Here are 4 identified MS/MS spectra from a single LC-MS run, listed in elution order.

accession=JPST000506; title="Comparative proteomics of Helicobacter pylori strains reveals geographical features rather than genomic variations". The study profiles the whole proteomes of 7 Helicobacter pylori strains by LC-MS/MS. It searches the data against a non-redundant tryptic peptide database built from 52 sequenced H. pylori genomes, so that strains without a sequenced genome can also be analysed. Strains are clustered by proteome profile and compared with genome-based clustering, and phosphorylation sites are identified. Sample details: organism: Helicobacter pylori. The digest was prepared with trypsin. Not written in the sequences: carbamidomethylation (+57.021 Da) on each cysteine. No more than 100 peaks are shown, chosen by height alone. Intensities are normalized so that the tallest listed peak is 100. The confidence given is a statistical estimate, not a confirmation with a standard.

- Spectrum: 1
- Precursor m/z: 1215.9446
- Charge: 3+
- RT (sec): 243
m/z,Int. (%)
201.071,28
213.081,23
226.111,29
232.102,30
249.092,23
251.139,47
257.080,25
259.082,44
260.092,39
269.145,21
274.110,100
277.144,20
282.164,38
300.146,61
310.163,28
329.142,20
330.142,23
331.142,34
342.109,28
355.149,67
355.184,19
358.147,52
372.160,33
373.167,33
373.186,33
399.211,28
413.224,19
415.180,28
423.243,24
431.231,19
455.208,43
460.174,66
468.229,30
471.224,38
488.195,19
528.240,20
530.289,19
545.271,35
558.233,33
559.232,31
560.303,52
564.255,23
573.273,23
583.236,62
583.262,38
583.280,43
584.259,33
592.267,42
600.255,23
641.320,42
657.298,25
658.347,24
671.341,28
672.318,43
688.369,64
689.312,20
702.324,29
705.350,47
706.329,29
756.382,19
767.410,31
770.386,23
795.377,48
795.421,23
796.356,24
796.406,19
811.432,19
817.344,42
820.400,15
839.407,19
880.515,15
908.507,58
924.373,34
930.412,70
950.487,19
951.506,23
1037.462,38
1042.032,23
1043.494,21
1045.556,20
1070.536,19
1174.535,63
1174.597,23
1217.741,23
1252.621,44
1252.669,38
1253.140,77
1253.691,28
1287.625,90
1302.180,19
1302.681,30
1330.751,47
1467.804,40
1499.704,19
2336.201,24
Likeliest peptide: ICVAEVEEIVPAGELDPDEIHLPGIYVQHIYK [90%]
Intensity explained: 16%
Bond coverage: 10 of 31
Ion assignments:
ion	m/z
b3-H2O	355.184
b3	373.186
a5	545.271
b5	573.273
y5-NH3	671.341
y5	688.369
b8	930.412
y7	950.487
b9	1043.494
y22++	1252.621
y23++	1302.180
y23++ M+1	1302.681
y11	1330.751
y12	1467.804
y20	2336.201

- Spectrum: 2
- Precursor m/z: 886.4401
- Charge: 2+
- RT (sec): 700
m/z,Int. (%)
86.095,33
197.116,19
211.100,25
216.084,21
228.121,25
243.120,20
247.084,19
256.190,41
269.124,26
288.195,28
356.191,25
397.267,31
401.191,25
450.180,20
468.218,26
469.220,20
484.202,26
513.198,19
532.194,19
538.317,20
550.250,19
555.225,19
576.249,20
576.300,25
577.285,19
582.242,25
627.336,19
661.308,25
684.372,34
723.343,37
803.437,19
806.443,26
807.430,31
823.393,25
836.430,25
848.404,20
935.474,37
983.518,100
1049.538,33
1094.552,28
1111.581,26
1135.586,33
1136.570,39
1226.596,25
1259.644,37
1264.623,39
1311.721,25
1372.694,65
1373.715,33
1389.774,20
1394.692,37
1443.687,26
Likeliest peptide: INTANFQFLFNMGVR [90%]
Intensity explained: 24%
Bond coverage: 6 of 14
Ion assignments:
ion	m/z
Imm-L/I	86.095
int. FNMG	450.180
y5	576.300
y7	836.430
y8	983.518
b9	1049.538
y9-NH3	1094.552
y9	1111.581
y11	1372.694

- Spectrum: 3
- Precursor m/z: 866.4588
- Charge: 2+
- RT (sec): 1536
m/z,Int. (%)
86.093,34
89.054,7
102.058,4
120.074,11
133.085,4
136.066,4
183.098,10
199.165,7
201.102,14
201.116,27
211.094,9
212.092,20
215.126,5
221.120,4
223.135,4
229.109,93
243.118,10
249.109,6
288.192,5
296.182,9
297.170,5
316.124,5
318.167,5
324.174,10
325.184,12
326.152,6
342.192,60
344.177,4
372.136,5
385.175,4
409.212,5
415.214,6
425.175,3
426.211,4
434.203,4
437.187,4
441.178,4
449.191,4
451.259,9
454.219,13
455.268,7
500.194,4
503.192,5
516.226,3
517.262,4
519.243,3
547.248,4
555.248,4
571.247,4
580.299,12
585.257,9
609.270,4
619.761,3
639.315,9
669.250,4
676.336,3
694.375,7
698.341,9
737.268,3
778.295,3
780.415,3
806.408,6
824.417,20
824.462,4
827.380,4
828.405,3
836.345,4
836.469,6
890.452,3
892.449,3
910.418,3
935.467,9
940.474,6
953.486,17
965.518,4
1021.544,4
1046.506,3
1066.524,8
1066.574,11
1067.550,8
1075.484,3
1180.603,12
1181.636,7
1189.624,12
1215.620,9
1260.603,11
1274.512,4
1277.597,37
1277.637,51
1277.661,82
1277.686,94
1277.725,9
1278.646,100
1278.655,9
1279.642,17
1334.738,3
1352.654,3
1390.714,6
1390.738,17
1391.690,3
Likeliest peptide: EVLIPNLEMLELYR [98%]
Intensity explained: 21%
Bond coverage: 8 of 13
Ion assignments:
ion	m/z
Imm-L/I	86.093
y3	451.259
y4	580.299
y6-H2O	806.408
y6	824.417
y7-H2O	935.467
y7	953.486
b9-H2O	1021.544
y8	1066.574
y9	1180.603
y10-NH3	1260.603
y10	1277.661
y11	1390.738

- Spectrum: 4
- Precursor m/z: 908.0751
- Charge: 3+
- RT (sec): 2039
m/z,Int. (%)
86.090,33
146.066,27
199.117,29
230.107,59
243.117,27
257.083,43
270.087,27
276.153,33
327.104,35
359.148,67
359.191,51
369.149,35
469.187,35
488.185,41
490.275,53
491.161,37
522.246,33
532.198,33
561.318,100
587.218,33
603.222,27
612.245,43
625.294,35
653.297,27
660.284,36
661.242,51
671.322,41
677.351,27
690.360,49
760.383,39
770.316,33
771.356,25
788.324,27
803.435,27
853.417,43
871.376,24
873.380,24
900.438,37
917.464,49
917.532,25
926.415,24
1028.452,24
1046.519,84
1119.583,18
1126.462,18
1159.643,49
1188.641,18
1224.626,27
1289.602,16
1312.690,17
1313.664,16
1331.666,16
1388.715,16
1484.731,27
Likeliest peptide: [Acetyl]-MTQEELDALM[Oxidation]NGGDLENLEALETK [90%]
Intensity explained: 34%
Bond coverage: 11 of 23
Ion assignments:
ion	m/z
a1	146.066
y3-H2O	359.191
y4	490.275
b4	532.198
y5	561.318
b5	661.242
y6	690.360
y7	803.435
y17++	917.464
y9	1046.519
y10	1159.643
y12-H2O	1313.664
y12	1331.666
y13	1388.715
y14-H2O	1484.731